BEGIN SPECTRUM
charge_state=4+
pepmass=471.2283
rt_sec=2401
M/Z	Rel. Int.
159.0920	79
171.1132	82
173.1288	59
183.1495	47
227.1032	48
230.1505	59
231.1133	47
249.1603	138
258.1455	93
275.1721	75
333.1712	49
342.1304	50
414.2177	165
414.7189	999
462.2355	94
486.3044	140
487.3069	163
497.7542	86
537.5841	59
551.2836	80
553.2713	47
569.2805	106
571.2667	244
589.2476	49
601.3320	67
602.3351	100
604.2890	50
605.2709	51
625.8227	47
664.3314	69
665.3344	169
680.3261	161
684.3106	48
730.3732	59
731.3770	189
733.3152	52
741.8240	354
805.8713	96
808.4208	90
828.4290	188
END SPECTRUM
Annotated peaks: imm W = 159.0920 | b2 = 171.1132 | b5^2+ = 258.1455 | y2 = 275.1721 | y7^2+ = 497.7542 | y12^3+ = 537.5841 | y4 = 551.2836 | y8-18^2+ = 553.2713 | y13^3+ = 571.2667 | y14^3+ = 604.2890 | y5 = 680.3261 | y10^2+ = 684.3106 | y11-17^2+ = 733.3152 | y11^2+ = 741.8240 | y12^2+ = 805.8713 | y6 = 808.4208
Interpretation: AVTKDEDEWKEFEQK
Confidence: 99%
PTMs: none | Mass error: +2.6 ppm | Intensity explained: 35% | Cleavages seen: 10 of 14 | Observed mass: 1880.884 Da

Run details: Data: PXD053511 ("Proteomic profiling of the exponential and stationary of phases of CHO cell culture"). Species sampled: Cricetulus griseus. Sample details: strain: CHO-K1GS (non-antibody producing); material: cell pellet; medium: CD FortiCHO with 4 mM L-glutamine; treatment: cycloheximide before harvest; dose: 100 µg/ml for 5 min; time: 96 h (exponential phase). The peptides result from digestion with trypsin. Note that the data were acquired on Orbitrap Eclipse with HCD fragmentation.